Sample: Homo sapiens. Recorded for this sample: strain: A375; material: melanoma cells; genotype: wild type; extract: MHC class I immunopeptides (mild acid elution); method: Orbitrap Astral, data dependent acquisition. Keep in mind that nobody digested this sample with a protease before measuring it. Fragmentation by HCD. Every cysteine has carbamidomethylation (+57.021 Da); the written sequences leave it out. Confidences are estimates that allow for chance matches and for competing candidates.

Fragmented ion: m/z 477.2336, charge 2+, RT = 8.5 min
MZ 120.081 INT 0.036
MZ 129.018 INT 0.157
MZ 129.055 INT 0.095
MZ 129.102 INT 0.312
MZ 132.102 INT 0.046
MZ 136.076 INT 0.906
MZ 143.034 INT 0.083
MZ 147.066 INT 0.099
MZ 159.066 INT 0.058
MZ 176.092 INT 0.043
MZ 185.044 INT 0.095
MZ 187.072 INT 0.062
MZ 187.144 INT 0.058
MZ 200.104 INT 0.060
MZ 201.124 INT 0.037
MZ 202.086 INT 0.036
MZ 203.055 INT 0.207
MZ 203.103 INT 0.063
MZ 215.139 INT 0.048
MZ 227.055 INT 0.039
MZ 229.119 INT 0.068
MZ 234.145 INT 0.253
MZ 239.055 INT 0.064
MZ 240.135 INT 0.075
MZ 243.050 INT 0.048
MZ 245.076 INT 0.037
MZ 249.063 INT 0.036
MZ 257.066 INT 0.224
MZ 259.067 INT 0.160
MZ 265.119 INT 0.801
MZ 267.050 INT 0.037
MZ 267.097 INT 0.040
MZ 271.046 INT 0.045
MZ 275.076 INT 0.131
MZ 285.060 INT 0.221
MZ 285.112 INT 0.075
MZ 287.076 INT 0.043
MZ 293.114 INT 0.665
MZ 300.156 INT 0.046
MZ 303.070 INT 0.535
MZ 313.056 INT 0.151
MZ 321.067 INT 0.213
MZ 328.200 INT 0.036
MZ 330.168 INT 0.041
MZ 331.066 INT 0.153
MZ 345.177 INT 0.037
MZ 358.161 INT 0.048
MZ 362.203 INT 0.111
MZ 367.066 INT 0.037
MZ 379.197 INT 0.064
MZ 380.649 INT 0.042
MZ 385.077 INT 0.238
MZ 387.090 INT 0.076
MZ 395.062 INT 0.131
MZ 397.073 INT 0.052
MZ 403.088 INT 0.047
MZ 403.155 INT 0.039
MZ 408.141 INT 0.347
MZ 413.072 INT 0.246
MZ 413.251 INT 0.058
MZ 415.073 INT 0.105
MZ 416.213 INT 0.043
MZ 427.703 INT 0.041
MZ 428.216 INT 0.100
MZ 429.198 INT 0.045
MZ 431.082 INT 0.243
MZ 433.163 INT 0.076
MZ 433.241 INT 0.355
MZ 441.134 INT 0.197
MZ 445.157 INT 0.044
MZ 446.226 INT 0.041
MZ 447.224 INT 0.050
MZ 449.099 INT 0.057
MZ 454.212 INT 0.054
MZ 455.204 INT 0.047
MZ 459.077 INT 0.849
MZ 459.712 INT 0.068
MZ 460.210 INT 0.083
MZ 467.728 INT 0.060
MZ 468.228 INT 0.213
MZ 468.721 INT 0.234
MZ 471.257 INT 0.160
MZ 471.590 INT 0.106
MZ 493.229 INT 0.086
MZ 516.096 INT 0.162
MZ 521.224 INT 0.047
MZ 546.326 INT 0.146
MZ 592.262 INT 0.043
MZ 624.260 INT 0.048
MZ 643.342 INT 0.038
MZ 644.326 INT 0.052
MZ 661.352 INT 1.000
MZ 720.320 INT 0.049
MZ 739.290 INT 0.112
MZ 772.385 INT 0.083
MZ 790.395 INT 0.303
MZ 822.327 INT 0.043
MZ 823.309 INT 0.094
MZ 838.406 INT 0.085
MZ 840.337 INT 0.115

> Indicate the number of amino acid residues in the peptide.
8 residues in total.

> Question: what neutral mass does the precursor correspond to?
Using (m/z − 1.00728) × 2, the mass is 952.453 Da.

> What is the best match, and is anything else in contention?
1. YEDIAQKS: firm

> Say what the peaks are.
136.08: Imm-Y, 200.10: internal-AQ, 201.12: internal-DI-CO, 229.12: internal-DI, 234.15: y2, 245.08: internal-ED, 265.12: a2, 293.11: b2, 300.16: internal-DIA, 328.20: internal-AQK, 345.18: y3-NH3, 358.16: internal-EDI, 362.20: y3, 408.14: b3, 416.21: y4-NH3, 428.22: internal-DIAQ, 429.20: internal-EDIA, 433.24: y4, 468.23: parent-H2O++, 468.72: parent-NH3++, 493.23: a4, 521.22: b4, 546.33: y5, 592.26: b5, 643.34: y6-H2O, 644.33: y6-NH3, 661.35: y6, 720.32: b6, 772.39: y7-H2O, 790.40: y7

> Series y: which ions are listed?
y2, y3, y4, y5, y6 and y7.

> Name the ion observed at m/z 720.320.
The signal at m/z 720.320 is annotated b6: the first 6 residues (YEDIAQ), charge 1+.

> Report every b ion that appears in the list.
b2, b3, b4, b5 and b6.